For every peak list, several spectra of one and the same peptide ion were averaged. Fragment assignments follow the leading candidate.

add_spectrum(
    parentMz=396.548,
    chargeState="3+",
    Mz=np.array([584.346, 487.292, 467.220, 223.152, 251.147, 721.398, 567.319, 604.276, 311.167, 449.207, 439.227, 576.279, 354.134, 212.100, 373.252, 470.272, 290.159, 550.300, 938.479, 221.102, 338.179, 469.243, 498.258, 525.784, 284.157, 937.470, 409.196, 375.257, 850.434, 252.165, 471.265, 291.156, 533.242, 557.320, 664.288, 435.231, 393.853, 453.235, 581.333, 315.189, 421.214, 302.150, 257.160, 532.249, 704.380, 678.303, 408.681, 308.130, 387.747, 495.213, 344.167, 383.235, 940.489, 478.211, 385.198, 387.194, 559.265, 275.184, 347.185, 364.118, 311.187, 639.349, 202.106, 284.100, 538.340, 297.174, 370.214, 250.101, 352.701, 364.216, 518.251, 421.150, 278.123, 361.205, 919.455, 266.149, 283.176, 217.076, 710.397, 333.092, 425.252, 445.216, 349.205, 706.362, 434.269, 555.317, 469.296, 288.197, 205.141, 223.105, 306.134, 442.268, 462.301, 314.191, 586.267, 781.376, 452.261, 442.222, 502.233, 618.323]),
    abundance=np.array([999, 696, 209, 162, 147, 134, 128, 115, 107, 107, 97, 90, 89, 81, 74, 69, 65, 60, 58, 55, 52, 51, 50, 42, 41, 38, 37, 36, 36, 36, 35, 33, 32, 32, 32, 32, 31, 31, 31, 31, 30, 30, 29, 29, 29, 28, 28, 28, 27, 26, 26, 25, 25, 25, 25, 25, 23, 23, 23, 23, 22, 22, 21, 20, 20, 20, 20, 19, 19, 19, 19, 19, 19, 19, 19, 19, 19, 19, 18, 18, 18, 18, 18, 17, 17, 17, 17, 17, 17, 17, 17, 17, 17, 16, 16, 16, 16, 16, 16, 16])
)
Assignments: 373.252: y(3) +VVR, 487.292: y(4) +N, 584.346: y(5) +P, 721.398: y(6) +H, 361.205: y(6)^2, 850.434: y(7) +E, 937.470: y(8) +S, 469.243: y(8)^2, 525.784: y(9)^2 +L, 251.147: b(2) +HL, 338.179: b(3) +S, 467.220: b(4) +E, 604.276: b(5) +H, 257.160: y(2)-NH3, 470.272: y(4)-NH3, 567.319: y(5)-NH3, 284.157: y(5)-NH3^2, 704.380: y(6)-NH3, 919.455: y(8)-H2O, 449.207: b(4)-H2O, 586.267: b(5)-H2O, 498.258: b(9)-H2O^2, 223.152: a(2), 439.227: a(4), 576.279: a(5), 212.100: PN internal, 217.076: SE internal, 311.167: PNV internal, 354.134: SEH internal
Hits:
1. HLSEHPNVVR - 99%
PTMs: none
Calculated monoisotopic mass: 1186.6207 Da
Matched intensity: 68%

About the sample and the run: Sample species: Zea mays. Tandem mass spectra were obtained by CID.